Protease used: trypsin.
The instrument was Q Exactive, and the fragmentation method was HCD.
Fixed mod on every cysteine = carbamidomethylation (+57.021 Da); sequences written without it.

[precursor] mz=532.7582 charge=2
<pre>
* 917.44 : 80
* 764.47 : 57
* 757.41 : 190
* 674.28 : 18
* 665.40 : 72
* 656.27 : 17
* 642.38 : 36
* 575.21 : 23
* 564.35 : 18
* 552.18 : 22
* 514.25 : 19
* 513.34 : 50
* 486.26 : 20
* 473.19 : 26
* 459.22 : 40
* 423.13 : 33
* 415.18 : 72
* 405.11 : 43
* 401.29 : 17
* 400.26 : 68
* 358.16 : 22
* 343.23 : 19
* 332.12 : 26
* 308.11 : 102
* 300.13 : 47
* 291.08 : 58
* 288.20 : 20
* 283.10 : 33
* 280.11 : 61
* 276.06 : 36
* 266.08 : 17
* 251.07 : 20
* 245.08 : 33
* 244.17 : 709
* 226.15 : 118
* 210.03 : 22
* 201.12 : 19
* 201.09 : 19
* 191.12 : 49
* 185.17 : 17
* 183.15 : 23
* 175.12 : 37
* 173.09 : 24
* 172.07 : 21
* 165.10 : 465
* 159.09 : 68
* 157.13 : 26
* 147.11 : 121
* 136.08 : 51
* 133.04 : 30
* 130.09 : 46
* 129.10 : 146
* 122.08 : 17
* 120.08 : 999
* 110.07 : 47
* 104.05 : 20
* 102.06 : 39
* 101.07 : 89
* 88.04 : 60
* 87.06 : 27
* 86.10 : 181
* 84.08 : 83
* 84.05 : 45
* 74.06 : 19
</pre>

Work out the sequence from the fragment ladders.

Precursor m/z 532.7582, charge 2+, neutral mass 1063.502 Da.

Reading the y ions from the C-terminus, with water plus a proton (19.018) as the start:
y1 147.11: +128.09 = K
y2 244.17: +97.06 = P
y3 343.23: +99.06 = V
y4 400.26: +57.03 = G
y5 513.34: +113.08 = L/I
y6 642.38: +129.04 = E
y7 757.41: +115.03 = D
y8 917.44: +160.03 = C(+57.02)
Whole peptide (MH+) minus the last y ion: 147.07 = F

b ladder, starting at 1.007 for a proton, read from the N-terminus:
b2 308.11: +307.10 = a gap (could be C(+57.02) + F, in either order)
b3 423.13: +115.02 = D
b4 552.18: +129.05 = E

Peptide match FCDEIGVPK; calc. mass 1063.501 Da. Caveat: nothing in these steps tells L from I.

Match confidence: 99%
Peaks accounted for: 120.08 [F immonium]; 244.17 [y2+]; 757.41 [y7+]; 86.10 [L/I immonium]; 129.10 [y1-H2O+]; 147.11 [y1+]; 226.15 [y2-H2O+]; 308.11 [b2+]; 84.08 [K-NH3 immonium]; 917.44 [y8+]; 415.18 [int DEIG]; 400.26 [y4+]; 280.11 [a2+]; 88.04 [D immonium]; 513.34 [y5+]; 130.09 [y1-NH3+]; 84.05 [E-H2O immonium]; 405.11 [int CDE]; 459.22 [y8++]; 102.06 [E immonium]; 642.38 [y6+]; 276.06 [int CD]; 423.13 [b3+]; 245.08 [int DE]; 133.04 [C(cam) immonium]; 552.18 [b4+]; 358.16 [int DEI]; 343.23 [y3+]